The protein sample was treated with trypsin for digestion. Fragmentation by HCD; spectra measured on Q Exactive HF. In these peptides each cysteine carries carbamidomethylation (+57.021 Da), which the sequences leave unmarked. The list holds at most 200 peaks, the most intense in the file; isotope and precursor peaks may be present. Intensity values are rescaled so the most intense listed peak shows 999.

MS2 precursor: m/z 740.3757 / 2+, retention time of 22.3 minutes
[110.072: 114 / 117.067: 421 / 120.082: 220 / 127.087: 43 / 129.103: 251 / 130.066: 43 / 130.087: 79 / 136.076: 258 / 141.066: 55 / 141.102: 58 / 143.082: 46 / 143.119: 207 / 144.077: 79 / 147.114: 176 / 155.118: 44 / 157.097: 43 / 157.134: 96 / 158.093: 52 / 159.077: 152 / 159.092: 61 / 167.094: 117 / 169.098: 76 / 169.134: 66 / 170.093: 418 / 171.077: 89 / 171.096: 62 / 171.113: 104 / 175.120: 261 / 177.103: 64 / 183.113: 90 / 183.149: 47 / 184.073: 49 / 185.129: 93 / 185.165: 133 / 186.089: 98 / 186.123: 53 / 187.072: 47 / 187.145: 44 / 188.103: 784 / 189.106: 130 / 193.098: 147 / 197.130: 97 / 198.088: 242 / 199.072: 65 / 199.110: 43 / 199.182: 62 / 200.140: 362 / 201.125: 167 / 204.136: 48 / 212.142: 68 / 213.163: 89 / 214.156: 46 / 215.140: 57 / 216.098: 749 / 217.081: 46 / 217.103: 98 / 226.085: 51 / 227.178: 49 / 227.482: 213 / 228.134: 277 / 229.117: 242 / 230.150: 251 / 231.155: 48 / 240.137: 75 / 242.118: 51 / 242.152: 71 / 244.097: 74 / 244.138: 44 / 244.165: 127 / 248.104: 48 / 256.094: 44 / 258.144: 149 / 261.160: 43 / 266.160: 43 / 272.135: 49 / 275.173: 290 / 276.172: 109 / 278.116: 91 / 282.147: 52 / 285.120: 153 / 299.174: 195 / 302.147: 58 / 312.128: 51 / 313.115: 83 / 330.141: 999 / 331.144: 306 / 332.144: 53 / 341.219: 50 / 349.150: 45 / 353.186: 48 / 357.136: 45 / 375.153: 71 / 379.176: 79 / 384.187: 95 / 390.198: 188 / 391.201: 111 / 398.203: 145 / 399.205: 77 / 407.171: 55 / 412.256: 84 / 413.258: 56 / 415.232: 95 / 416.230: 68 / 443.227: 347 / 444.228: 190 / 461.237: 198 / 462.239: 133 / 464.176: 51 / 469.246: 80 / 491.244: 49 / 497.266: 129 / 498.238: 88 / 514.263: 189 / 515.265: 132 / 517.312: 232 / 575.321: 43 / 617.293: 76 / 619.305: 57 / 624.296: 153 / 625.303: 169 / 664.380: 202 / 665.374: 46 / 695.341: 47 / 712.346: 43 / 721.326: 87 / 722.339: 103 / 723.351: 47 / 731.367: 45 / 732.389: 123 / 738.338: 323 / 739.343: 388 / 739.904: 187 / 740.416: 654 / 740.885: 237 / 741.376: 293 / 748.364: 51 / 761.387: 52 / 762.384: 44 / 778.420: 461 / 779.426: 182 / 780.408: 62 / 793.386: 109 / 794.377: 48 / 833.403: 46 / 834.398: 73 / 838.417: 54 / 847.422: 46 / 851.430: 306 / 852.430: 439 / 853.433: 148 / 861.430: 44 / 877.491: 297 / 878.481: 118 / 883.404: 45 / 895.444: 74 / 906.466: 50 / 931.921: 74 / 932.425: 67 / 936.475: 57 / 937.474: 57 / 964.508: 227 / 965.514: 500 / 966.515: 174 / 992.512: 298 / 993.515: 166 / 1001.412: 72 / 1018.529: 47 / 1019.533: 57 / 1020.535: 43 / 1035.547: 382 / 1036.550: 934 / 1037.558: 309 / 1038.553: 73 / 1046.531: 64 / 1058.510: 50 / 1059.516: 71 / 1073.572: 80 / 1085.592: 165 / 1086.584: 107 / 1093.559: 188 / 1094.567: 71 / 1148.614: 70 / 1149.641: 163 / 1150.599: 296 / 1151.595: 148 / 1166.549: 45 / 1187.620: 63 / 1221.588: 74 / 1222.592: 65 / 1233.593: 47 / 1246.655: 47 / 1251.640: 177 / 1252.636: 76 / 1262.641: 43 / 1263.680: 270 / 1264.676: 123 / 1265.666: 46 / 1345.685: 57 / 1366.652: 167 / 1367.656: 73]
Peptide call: IDTGTDVNFGALTR (prob. 99%)
Mods: none
Theoretical neutral mass: 1478.7365 Da
Mass error: +0.2 ppm
Intensity explained: 15%
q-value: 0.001
Order not fixed by the main ion series: G10-L12
Peak assignments:
175.120	y1 +R
276.172	y2 +T
517.312	y5 +GAL
664.380	y6 +F
778.420	y7 +N
877.491	y8 +V
992.512	y9 +D
1093.559	y10 +T
1150.599	y11 +G
1251.640	y12 +T
1366.652	y13 +D
229.117	b2 +ID
158.093	y1-NH3
761.387	y7-NH3
201.125	a2
731.367	precursor-H2O^2+
120.082	imm F
762.384	y7-NH3 iso1
779.426	y7 iso1
993.515	y9 iso1
1094.567	y10 iso1
1151.595	y11 iso1
1252.636	y12 iso1
1367.656	y13 iso1